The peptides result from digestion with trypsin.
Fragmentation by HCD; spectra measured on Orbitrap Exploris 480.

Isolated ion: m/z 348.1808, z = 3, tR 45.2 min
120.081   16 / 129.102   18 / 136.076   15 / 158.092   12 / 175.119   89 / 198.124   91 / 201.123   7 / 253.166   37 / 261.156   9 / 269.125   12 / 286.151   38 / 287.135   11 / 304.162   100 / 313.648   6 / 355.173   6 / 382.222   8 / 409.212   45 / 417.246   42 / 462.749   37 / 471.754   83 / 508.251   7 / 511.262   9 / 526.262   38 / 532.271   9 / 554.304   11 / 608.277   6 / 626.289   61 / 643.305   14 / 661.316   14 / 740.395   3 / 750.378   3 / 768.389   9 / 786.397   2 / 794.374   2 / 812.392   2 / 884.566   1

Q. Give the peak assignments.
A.
- y1 +R, 175.119
- y2 +E, 304.162
- y3 +L, 417.246
- y5 +DE, 661.316
- y6++ +R, 409.212
- b3 +QPR, 382.222
- b5 +DE, 626.289
- b5++, 313.648
- y1-NH3, 158.092
- y2-H2O, 286.151
- y2-NH3, 287.135
- y5-H2O, 643.305
- b5-H2O, 608.277
- a2, 198.124

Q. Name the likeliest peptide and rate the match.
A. QPRDELER (confidence 98%)

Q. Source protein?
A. Endosomal/lysosomal proton channel TMEM175 (TMEM175, Q9BSA9), residues 368 to 375.

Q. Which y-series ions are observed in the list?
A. y1, y2, y3, y5 and y6.

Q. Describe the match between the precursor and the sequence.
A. The m/z should be 348.1807 in theory, so the error is +0.2 ppm.

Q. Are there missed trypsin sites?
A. 1, C-terminal to R3.